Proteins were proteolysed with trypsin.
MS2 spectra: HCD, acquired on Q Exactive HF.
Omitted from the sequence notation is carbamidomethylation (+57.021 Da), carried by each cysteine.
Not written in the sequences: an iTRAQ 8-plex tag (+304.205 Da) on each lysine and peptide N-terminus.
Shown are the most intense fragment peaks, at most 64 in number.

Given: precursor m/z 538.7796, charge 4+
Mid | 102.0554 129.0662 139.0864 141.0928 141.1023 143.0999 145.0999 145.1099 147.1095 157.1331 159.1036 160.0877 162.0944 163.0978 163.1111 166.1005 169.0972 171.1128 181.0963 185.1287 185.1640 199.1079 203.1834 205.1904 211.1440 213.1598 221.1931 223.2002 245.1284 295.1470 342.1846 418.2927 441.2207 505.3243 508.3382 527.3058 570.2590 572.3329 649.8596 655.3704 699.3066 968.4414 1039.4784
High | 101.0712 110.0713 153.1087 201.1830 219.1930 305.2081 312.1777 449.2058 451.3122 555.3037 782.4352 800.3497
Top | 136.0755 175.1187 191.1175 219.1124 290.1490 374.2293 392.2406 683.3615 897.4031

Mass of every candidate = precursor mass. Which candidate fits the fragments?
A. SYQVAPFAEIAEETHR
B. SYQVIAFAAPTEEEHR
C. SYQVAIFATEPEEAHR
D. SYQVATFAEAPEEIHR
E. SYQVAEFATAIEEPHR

SYQVIAFAAPTEEEHR, option B. Count of matched b and y ions: 6 for A, 14 for B, 8 for C, 6 for D and 6 for E.

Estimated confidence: confident
Annotation:
- imm. Q, 101.0712
- imm. E, 102.0554
- imm. H, 110.0713
- imm. Y, 136.0755
- int AP-CO, 141.1023
- int IA-CO, 157.1331
- int AP, 169.0972
- int PT-CO, 171.1128
- y1, 175.1187
- int PT-H2O, 181.0963
- int IA, 185.1287
- int VI-CO, 185.1640
- int AF-CO, 191.1175
- int PT, 199.1079
- int VI, 213.1598
- int AF, 219.1124
- int AFA, 290.1490
- y2-NH3, 295.1470
- y2, 312.1777
- b1, 392.2406
- y3, 441.2207
- y7²⁺, 449.2058
- a2, 527.3058
- b2, 555.3037
- y4, 570.2590
- a3, 655.3704
- b3, 683.3615
- y5, 699.3066
- b4, 782.4352
- y6, 800.3497
- y7, 897.4031
- y8, 968.4414
- y9, 1039.4784